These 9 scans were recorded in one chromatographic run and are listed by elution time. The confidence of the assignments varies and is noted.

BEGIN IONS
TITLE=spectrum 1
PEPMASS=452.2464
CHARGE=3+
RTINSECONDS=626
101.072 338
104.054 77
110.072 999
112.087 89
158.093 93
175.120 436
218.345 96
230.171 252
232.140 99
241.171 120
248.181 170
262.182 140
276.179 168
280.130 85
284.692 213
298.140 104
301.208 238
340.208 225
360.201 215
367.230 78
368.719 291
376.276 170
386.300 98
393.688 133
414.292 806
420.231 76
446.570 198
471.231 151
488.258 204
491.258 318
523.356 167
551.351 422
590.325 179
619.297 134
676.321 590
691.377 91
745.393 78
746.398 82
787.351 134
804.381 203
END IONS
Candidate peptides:
1. (tmt)-ALHQGMQANR - 0.99
Protein's organism: Rattus norvegicus | Order not fixed by the main ion series: A8-N9
Fragment matches: 110.072 (immonium H), 414.292 (b2), 676.321 (y6), 175.120 (y1), 551.351 (b3), 101.072 (immonium Q), 368.719 (b5^2), 230.171 (tag ion), 301.208 (b1), 340.208 (b4^2), 360.201 (y3), 488.258 (y4), 804.381 (y7), 446.570 (precursor-17^3), 276.179 (b3^2), 523.356 (a3), 787.351 (y7-17), 619.297 (y5), 386.300 (a2), 158.093 (y1-17), 112.087 (immonium R-17), 104.054 (immonium M)

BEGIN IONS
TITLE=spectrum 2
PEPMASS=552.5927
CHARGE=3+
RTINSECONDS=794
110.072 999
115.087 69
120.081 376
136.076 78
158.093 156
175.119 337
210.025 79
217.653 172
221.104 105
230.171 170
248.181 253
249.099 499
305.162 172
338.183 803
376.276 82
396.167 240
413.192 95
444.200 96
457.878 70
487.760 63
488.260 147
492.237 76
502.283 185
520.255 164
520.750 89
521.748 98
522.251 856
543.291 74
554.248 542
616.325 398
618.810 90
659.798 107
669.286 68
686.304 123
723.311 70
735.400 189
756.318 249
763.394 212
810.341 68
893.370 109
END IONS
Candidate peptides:
1. (tmt)-SGQNFHSDTDYR - 0.99
Order not fixed by the main ion series: S1-Q3, D8-D10
Fragment matches: 110.072 (immonium H), 338.183 (y2), 616.325 (b4), 120.081 (immonium F), 175.119 (y1), 756.318 (y6), 763.394 (b5), 735.400 (a5), 502.283 (b3), 230.171 (tag ion), 158.093 (y1-17), 893.370 (y7), 659.798 (b10^2), 136.076 (immonium Y), 669.286 (y5)

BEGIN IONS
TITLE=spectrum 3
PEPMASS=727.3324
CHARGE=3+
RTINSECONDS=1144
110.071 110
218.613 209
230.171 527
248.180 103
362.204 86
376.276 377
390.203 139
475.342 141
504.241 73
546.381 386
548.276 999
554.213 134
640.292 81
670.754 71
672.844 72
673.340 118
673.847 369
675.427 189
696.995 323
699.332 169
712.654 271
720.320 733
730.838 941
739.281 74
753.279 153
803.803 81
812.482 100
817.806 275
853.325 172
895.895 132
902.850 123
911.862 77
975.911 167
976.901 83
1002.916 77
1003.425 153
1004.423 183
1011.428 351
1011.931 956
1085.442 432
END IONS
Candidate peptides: no peptide assigned

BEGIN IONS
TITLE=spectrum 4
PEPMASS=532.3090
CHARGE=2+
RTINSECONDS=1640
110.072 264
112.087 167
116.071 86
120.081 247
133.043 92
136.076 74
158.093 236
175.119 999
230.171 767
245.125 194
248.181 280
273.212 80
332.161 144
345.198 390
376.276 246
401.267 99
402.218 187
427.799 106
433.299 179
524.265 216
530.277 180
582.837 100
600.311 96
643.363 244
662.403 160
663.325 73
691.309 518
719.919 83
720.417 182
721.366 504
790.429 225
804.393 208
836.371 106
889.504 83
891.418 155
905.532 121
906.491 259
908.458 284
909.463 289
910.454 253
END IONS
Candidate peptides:
1. (tmt)-GN(deam)QIFVR - 0.98
Order not fixed by the main ion series: G1-N2
Fragment matches: 175.119 (y1), 230.171 (tag ion), 120.081 (immonium F), 643.363 (b4), 158.093 (y1-17), 790.429 (b5), 402.218 (b2), 530.277 (b3), 112.087 (immonium R-17), 662.403 (y5), 889.504 (b6)

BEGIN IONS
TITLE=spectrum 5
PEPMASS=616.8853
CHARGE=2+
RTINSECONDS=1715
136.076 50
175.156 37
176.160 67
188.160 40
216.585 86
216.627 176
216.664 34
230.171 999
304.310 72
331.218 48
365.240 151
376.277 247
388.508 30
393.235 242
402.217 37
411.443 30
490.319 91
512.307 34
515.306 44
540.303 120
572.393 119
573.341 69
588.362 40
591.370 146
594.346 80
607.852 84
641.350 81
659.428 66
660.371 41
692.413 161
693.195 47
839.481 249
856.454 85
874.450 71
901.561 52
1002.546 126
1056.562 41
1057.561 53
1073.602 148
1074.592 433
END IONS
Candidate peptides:
1. (tmt)-TLESPVK(tmt) via the M+1 peak - 0.40
Fragment matches: 230.171 (tag ion), 376.277 (y1), 572.393 (y3), 573.341 (b3), 659.428 (y4), 901.561 (y6), 331.218 (b1), 660.371 (b4)

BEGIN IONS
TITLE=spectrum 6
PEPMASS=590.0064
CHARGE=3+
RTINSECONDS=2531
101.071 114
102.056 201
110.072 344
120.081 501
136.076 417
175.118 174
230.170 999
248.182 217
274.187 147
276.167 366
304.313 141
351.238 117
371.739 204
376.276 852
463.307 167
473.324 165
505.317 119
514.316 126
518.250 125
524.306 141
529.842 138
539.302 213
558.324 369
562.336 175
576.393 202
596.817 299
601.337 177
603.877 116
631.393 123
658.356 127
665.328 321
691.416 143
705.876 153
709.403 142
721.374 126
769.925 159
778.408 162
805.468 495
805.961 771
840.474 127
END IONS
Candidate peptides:
1. (tmt)-HALIIYDDLSK(tmt) + a sodium ion in place of a proton (+21.982 Da) (site open) - 0.35
Fragment matches: 230.170 (tag ion), 376.276 (y1), 136.076 (immonium Y), 110.072 (immonium H), 596.817 (b8^2), 539.302 (b7^2), 576.393 (y3), 463.307 (y2), 691.416 (y4)

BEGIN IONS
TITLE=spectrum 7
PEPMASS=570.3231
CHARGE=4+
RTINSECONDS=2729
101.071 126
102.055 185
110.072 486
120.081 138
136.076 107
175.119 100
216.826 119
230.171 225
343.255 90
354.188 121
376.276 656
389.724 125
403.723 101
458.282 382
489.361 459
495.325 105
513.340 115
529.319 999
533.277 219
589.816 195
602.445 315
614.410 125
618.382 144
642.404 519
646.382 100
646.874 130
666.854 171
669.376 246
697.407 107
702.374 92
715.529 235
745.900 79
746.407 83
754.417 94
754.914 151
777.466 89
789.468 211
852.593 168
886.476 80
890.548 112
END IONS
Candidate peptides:
1. (tmt)-LDALQ(deam)DTGMNHHLLLK(tmt) - 0.65
2. (tmt)-LDALQDTGMN(deam)HHLLLK(tmt) - 0.25
Protein's organism: Rattus norvegicus
Fragment matches for the leading candidate: 529.319 (b3), 376.276 (y1), 642.404 (b4), 110.072 (immonium H), 489.361 (y2), 458.282 (b2), 602.445 (y3), 715.529 (y4), 230.171 (tag ion), 852.593 (y5), 754.914 (y11^2 13C), 614.410 (a4), 495.325 (y6^2), 646.382 (y9^2), 754.417 (y11^2), 343.255 (b1), 746.407 (y11-17^2 13C), 886.476 (b6), 745.900 (y11-17^2)

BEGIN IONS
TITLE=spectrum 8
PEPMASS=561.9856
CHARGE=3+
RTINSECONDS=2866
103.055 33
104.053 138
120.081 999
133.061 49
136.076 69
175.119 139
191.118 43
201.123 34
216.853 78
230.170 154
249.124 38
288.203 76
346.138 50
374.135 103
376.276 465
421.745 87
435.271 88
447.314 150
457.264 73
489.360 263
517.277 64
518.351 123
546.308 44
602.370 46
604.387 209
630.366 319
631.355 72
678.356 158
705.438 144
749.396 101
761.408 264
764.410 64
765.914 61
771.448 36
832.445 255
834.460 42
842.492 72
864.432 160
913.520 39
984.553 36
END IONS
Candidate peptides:
1. (tmt)-ETGLMAFTN(deam)LK(tmt) - 0.99
Order not fixed by the main ion series: E1-G3
Fragment matches: 120.081 (immonium F), 376.276 (y1), 630.366 (b4), 761.408 (b5), 489.360 (y2), 832.445 (b6), 604.387 (y3), 230.170 (tag ion), 705.438 (y4), 104.053 (immonium M), 517.277 (b3), 602.370 (a4), 249.124 (internal-FT)

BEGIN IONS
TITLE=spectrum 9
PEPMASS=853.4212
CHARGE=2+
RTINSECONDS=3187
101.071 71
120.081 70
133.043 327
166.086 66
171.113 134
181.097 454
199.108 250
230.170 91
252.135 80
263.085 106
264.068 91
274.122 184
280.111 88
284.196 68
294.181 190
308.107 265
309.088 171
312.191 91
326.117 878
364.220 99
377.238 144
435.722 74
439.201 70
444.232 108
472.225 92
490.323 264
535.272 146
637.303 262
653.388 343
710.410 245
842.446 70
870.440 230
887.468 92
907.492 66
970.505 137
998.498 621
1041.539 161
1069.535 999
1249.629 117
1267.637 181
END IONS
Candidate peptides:
1. (tmt)-FLYGC(cam)QAPTIC(cam)F - 0.99
Protein's organism: Rattus norvegicus | Order not fixed by the main ion series: P8-T9
Fragment matches: 1069.535 (b7), 326.117 (y2), 998.498 (b6), 181.097 (internal-PT-18), 653.388 (b3), 133.043 (immonium C(cam)), 308.107 (y2-18), 490.323 (b2), 637.303 (y5), 199.108 (internal-PT), 710.410 (b4), 870.440 (b5), 294.181 (internal-PTI-18), 274.122 (internal-IC(cam)), 1267.637 (b9), 1041.539 (a7), 377.238 (b1), 970.505 (a6), 171.113 (internal-PT-28), 1249.629 (b9-18), 472.225 (internal-PTIC(cam)), 230.170 (tag ion), 312.191 (internal-PTI), 101.071 (immonium Q), 120.081 (immonium F), 439.201 (y3), 842.446 (a5), 166.086 (y1)

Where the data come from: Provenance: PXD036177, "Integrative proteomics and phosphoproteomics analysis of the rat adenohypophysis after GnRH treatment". The biological material was derived from Rattus norvegicus. Sample conditions: material: adenohypophysis; multiplexed conditions: negative control and GnRH (gonadorelin) treated. Digestion was done with trypsin. MS2 spectra: HCD, acquired on Q Exactive HF.